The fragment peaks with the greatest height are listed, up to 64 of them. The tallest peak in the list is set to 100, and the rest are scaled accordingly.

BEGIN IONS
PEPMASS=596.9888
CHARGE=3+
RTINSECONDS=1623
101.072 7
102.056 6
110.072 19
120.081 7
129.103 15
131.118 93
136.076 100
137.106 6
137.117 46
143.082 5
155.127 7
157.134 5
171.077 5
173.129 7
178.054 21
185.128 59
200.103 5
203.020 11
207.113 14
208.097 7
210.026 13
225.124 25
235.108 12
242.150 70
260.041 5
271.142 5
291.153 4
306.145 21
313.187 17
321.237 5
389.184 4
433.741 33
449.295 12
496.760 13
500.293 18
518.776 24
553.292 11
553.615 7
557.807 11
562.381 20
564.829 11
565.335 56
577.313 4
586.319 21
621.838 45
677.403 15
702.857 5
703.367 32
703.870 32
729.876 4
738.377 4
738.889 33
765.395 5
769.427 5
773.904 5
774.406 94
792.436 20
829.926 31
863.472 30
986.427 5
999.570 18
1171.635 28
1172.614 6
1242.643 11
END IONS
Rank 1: LQAAYAGDK(+8)ADDIQK(+8)R(+10), probability 99%
Modifications: a heavy SILAC label on K9, a heavy SILAC label on K15 and a heavy SILAC label on R16
Calculated monoisotopic mass: 1787.9376 Da
Precursor error: +3.9 ppm
Explained intensity: 63%
Bond coverage: 14 of 15
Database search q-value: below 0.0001
From protein: Spectrin beta chain, non-erythrocytic 1 (SPTBN1, Q01082)
Observed mass: 1787.945 Da
Labelled peaks: 136.076 is imm. Y; 774.406 is y14^2; 242.150 is b2; 185.128 is y1; 621.838 is y11^2; 738.889 is y13^2; 703.870 is y12^2 13C; 703.367 is y12^2; 829.926 is y15-NH3^2; 863.472 is y7; 1171.635 is y10; 225.124 is b2-NH3; 306.145 is int AAY; 586.319 is y10^2; 792.436 is y6; 562.381 is y4; 999.570 is y8; 500.293 is y8^2; 313.187 is b3; 677.403 is y5; 207.113 is int AY-CO; 449.295 is y3; 235.108 is int AY; 557.807 is y9^2; 101.072 is imm. Q; 143.082 is int AA; 321.237 is y2; 271.142 is int QAA; 765.395 is y14-H2O^2; 200.103 is int QA; 577.313 is y10-H2O^2; 729.876 is y13-H2O^2

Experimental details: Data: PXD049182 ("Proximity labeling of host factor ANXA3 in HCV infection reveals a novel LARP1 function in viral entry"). Sample conditions: organism: Homo sapiens; hepatitis C virus; strain: Huh7.5; material: cell lysate streptavidin pull-down; extract: biotinylated proteins, streptavidin enrichment, in-gel trypsin digest. Digestion of the proteins employed trypsin. Data were collected with HCD fragmentation on Q Exactive.